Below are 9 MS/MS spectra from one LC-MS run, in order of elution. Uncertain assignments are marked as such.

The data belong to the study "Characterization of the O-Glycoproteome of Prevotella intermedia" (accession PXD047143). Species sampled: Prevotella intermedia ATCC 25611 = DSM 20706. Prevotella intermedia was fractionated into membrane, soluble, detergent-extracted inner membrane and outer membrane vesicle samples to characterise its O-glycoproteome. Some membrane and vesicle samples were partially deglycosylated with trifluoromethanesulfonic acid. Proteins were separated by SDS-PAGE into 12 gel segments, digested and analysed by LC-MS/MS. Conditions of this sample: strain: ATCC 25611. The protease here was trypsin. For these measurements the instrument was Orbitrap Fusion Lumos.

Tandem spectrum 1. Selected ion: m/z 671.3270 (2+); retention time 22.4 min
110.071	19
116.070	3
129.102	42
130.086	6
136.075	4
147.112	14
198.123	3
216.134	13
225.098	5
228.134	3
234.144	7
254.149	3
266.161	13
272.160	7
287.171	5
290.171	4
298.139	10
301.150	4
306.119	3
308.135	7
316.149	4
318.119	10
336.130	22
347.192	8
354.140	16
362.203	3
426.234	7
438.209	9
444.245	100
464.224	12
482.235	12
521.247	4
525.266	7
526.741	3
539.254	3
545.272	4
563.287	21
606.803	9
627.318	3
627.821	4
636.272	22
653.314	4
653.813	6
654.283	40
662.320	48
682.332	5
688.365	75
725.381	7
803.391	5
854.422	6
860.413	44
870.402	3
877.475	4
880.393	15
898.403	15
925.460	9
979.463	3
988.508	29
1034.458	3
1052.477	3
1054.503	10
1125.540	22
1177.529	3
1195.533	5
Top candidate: ESHKGDPFPGE[Methyl]K
Match confidence: 0.90
Precursor neutral mass: 1340.639 Da
Marked peaks: 110.07 is immonium H | 129.10 is y1-H2O | 130.09 is y1-NH3 | 147.11 is y1 | 225.10 is SH internal | 266.16 is HK internal | 272.16 is y2-H2O | 290.17 is y2 | 298.14 is PGE[Methyl] internal | 301.15 is KGD internal | 336.13 is b3-H2O | 347.19 is y3 | 354.14 is b3 | 426.23 is y4-H2O | 438.21 is HKGD internal | 444.25 is y4 | 464.22 is b4-H2O | 482.24 is b4 | 521.25 is b5-H2O | 526.74 is b10^2 | 539.25 is b5 | 563.29 is y10^2 | 606.80 is y11^2 | 636.27 is b6-H2O | 654.28 is b6 | 662.32 is precursor-H2O^2 | 688.37 is y6 | 803.39 is y7 | 860.41 is y8 | 880.39 is b8-H2O | 898.40 is b8 | 988.51 is y9 | 1034.46 is b10-H2O | 1052.48 is b10 | 1177.53 is b11-H2O | 1195.53 is b11

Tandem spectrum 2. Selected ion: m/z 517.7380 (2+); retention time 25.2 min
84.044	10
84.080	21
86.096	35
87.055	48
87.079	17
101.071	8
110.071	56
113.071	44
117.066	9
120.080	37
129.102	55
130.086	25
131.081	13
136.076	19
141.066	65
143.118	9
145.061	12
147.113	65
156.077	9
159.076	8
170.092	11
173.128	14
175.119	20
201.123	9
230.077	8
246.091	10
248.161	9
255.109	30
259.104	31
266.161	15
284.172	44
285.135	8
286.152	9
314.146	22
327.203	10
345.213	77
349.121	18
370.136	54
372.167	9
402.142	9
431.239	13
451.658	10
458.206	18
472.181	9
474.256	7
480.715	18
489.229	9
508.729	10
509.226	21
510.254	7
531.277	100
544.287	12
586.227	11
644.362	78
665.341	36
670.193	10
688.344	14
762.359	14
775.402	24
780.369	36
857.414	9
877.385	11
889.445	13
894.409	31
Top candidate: [Delta:H(2)C(2)]-GGNDFSFHK
Match confidence: 0.85
Lower-ranked matches: something unlisted (prob. 0.15)
Precursor neutral mass: 1033.461 Da
Marked peaks: 84.04 is b1 | 84.08 is immonium K-NH3 | 87.06 is immonium N | 110.07 is immonium H | 113.07 is a2 | 120.08 is immonium F | 129.10 is y1-H2O | 130.09 is y1-NH3 | 141.07 is b2 | 147.11 is y1 | 230.08 is ND internal | 255.11 is b3 | 266.16 is y2-H2O | 284.17 is y2 | 285.14 is FH internal | 370.14 is b4 | 372.17 is SFH internal | 431.24 is y3 | 508.73 is precursor-H2O^2 | 509.23 is precursor-NH3^2 | 586.23 is b6-H2O | 665.34 is y5 | 762.36 is y6-H2O | 780.37 is y6 | 877.39 is y7-NH3 | 894.41 is y7

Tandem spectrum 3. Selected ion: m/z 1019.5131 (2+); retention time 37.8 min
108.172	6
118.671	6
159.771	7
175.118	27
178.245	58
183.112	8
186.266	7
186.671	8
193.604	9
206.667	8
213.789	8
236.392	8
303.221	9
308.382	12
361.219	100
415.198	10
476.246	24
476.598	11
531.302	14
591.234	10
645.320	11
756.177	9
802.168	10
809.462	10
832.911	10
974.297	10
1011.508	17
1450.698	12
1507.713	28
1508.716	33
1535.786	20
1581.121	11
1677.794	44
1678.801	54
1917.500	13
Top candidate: GAVFRPGMYEVGGQIN[Deamidated]SVR
Match confidence: 0.60
Lower-ranked matches: something unlisted (prob. 0.40)
Precursor neutral mass: 2037.012 Da
Marked peaks: 175.12 is y1 | 361.22 is y3 | 476.25 is y4 | 531.30 is b5 | 1507.71 is y14 | 1508.72 is y14+i | 1677.79 is b16 | 1678.80 is b16+i

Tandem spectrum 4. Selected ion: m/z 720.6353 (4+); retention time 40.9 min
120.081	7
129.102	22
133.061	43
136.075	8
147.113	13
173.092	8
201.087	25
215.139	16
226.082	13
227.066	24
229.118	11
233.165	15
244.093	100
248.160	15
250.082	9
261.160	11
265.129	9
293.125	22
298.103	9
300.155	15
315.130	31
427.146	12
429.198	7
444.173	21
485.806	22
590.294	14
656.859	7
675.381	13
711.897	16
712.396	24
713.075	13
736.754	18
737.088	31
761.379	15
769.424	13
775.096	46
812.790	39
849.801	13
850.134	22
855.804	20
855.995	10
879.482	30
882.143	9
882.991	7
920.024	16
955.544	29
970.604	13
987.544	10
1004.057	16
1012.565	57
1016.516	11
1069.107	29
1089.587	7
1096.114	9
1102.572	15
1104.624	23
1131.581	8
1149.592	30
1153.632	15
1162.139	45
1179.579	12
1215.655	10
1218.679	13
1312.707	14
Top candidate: DQAEIDALNAQINELRN[Deamidated]RKPEVITK
Match confidence: 0.75
Lower-ranked matches: DQAEIDALNAQIN[Deamidated]ELRNRKPEVITK (prob. 0.20)
Precursor neutral mass: 2878.512 Da
Marked peaks (best match): 129.10 is y1-H2O | 147.11 is y1 | 173.09 is AE-CO internal | 201.09 is AE internal | 215.14 is IT internal | 226.08 is b2-H2O | 227.07 is b2-NH3 | 229.12 is ID internal | 244.09 is b2 | 248.16 is y2 | 298.10 is b3-NH3 | 300.16 is IDA internal | 315.13 is b3 | 427.15 is b4-NH3 | 429.20 is AEID internal | 444.17 is b4 | 485.81 is y8^2 | 675.38 is y17^3 | 713.08 is y18^3 | 736.75 is y19^3 | 737.09 is y19^3+i | 775.10 is y20^3 | 812.79 is y21^3 | 855.80 is y22^3 | 856.00 is y14^2 | 879.48 is y23^3 | 920.02 is y15^2 | 955.54 is y16^2 | 970.60 is y8 | 1004.06 is y17-NH3^2 | 1012.57 is y17^2 | 1069.11 is y18^2 | 1096.11 is y19-NH3^2 | 1104.62 is y19^2 | 1153.63 is y20-NH3^2 | 1162.14 is y20^2 | 1218.68 is y21^2

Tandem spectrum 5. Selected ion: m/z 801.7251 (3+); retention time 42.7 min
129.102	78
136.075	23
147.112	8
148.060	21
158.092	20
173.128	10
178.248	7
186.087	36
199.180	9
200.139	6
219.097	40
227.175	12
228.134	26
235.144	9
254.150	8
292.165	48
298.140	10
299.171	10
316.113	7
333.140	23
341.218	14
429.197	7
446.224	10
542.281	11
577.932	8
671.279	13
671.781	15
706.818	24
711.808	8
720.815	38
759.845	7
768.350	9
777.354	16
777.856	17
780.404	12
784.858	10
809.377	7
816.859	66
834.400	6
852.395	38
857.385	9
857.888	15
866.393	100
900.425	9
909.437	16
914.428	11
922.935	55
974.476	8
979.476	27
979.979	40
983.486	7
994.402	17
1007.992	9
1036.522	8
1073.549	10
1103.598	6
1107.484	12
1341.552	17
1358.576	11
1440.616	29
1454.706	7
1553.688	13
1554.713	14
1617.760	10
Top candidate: YKPTFTPHVDC[Carbamidomethyl]GDNVIIINAE
Match confidence: 0.99
Precursor neutral mass: 2402.153 Da
Marked peaks: 136.08 is immonium Y | 148.06 is y1 | 158.09 is NA-CO internal | 186.09 is NA internal | 199.18 is II-CO internal | 200.14 is IN-CO internal | 219.10 is y2 | 227.18 is II internal | 228.13 is IN internal | 292.17 is b2 | 299.17 is INA internal | 316.11 is y3-NH3 | 333.14 is y3 | 341.22 is IIN internal | 429.20 is y4-NH3 | 446.22 is y4 | 542.28 is y5-NH3 | 759.85 is b13^2 | 816.86 is b14^2 | 857.39 is b15-H2O^2 | 857.89 is b15-NH3^2 | 866.39 is b15^2 | 914.43 is b16-NH3^2 | 922.94 is b16^2 | 979.48 is b17^2 | 979.98 is b17^2+i

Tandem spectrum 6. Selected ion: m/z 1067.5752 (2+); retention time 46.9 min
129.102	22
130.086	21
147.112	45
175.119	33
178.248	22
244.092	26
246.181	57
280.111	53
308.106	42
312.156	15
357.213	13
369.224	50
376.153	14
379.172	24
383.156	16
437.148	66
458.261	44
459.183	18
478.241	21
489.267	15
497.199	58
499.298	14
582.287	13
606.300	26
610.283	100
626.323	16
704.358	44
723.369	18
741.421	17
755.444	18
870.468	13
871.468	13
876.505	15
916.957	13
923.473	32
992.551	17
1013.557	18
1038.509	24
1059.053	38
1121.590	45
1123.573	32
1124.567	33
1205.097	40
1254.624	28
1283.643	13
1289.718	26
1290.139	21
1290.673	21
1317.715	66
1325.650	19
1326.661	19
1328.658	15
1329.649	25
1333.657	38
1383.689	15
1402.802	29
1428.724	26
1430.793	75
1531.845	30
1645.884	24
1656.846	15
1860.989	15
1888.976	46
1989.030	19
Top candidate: VD[Dehydrated]GENLLIREPVITNNEVK
Match confidence: 0.60
Lower-ranked matches: VDGE[Dehydrated]NLLIREPVITNNEVK (prob. 0.25); something unlisted (prob. 0.15)
Precursor neutral mass: 2133.136 Da
Marked peaks (best match): 129.10 is y1-H2O | 130.09 is y1-NH3 | 147.11 is y1 | 244.09 is EN internal | 246.18 is y2 | 357.21 is y3-H2O | 383.16 is b4 | 459.18 is TNNE internal | 489.27 is y4 | 497.20 is b5 | 582.29 is a6 | 610.28 is b6 | 704.36 is y6 | 723.37 is b7 | 871.47 is b16-H2O^2 | 876.51 is y15^2 | 992.55 is b9 | 1013.56 is y9 | 1121.59 is b10 | 1289.72 is a12 | 1317.72 is b12 | 1402.80 is a13 | 1430.79 is b13 | 1531.85 is b14 | 1645.88 is b15 | 1860.99 is a17 | 1888.98 is b17

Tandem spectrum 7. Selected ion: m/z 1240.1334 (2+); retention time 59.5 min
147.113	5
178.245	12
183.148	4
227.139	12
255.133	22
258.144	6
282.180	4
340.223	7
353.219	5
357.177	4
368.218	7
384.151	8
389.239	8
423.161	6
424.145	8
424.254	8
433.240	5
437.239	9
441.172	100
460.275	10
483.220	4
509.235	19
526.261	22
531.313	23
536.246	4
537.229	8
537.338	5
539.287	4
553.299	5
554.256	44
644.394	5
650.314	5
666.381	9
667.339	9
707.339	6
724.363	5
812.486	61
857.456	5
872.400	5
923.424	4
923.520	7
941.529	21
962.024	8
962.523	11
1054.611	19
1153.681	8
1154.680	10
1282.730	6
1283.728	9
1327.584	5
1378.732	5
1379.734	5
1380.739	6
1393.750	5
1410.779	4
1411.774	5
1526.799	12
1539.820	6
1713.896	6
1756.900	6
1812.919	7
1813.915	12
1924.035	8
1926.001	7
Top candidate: [Delta:H(2)C(2)]-AGDNGLLGSEEQEVIEPAIAALEK
Match confidence: 0.60
Lower-ranked matches: something unlisted (prob. 0.40)
Precursor neutral mass: 2478.252 Da
Marked peaks: 147.11 is y1 | 258.14 is y2-H2O | 282.18 is PAI internal | 353.22 is PAIA internal | 357.18 is QEV internal | 384.15 is b4 | 389.24 is y3 | 423.16 is b5-H2O | 424.15 is b5-NH3 | 424.25 is PAIAA internal | 441.17 is b5 | 460.28 is y4 | 526.26 is a6 | 531.31 is y5 | 536.25 is b6-H2O | 537.23 is b6-NH3 | 537.34 is PAIAAL internal | 554.26 is b6 | 644.39 is y6 | 650.31 is b7-NH3 | 667.34 is b7 | 707.34 is b8-NH3 | 724.36 is b8 | 812.49 is y8 | 923.52 is y9-H2O | 941.53 is y9 | 1054.61 is y10 | 1153.68 is y11 | 1154.68 is y11+i | 1282.73 is y12 | 1283.73 is y12+i | 1393.75 is y13-NH3 | 1410.78 is y13 | 1411.77 is y13+i | 1539.82 is y14 | 1812.92 is y17 | 1813.92 is y17+i | 1926.00 is y18

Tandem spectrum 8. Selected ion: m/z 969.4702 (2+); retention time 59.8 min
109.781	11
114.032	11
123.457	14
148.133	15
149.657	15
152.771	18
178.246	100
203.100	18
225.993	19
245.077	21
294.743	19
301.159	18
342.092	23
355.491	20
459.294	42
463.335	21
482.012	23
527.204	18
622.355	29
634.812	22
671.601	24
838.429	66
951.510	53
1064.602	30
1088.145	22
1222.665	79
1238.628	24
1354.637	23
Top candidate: EDDENLGTLLSEYLQAK
Match confidence: 0.90
Precursor neutral mass: 1936.926 Da
Marked peaks: 245.08 is b2 | 342.09 is b3-H2O | 459.29 is y4 | 622.36 is y5 | 838.43 is y7 | 951.51 is y8 | 1064.60 is y9 | 1222.67 is y11

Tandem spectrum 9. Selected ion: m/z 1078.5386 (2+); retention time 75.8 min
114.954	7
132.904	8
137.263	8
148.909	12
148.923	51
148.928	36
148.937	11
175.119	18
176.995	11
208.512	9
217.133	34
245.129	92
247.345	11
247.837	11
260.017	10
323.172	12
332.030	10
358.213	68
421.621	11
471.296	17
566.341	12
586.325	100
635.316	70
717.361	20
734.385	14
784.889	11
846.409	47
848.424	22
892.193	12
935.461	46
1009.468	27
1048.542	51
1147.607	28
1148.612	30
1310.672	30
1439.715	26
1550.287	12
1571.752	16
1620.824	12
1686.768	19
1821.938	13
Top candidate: [Delta:H(2)C(2)]-FALLDMEYVLSNVPAYER
Match confidence: 0.90
Precursor neutral mass: 2155.063 Da
Marked peaks: 175.12 is y1 | 217.13 is a2 | 245.13 is b2 | 358.21 is b3 | 471.30 is b4 | 586.33 is b5 | 635.32 is y5 | 717.36 is b6 | 734.39 is y6 | 846.41 is b7 | 848.42 is y7 | 935.46 is y8 | 1009.47 is b8 | 1048.54 is y9 | 1147.61 is y10 | 1148.61 is y10+i | 1310.67 is y11 | 1439.72 is y12